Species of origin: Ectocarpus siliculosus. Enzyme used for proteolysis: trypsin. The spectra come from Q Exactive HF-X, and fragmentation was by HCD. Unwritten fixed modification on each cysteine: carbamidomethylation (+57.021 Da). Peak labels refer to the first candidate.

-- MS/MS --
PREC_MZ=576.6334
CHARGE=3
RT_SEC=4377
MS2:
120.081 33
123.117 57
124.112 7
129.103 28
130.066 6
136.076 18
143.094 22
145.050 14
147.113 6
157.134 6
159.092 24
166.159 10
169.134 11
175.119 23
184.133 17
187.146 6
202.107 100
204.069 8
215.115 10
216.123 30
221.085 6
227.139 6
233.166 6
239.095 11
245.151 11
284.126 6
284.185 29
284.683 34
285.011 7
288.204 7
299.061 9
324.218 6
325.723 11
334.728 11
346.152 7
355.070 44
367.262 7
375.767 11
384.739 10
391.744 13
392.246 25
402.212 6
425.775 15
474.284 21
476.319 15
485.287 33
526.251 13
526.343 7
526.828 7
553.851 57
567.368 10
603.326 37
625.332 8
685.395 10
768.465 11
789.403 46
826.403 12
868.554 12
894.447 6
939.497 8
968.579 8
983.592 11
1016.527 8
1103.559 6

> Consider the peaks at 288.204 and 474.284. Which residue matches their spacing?
The spacing of 186.080 matches tryptophan (W), whose residue mass is 186.079.

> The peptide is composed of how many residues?
The peptide has 16 residues.

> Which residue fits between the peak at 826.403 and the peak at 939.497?
gap=113.094; residue=leucine or isoleucine (L/I); residue mass=113.084

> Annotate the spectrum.
175.119 = y1+, 288.204 = y2+, 474.284 = y3+, 603.326 = y4+, 789.403 = y5+, 1016.527 = y8+, 1103.559 = y9+, 625.332 = b7+, 826.403 = b10+, 939.497 = b11+, 159.092 = imm. W

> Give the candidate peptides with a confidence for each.
GGKGPEVSGGLWEWLR
Match confidence: almost certain

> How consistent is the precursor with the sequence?
From the calculated m/z, 576.6336, an error of -0.4 ppm follows.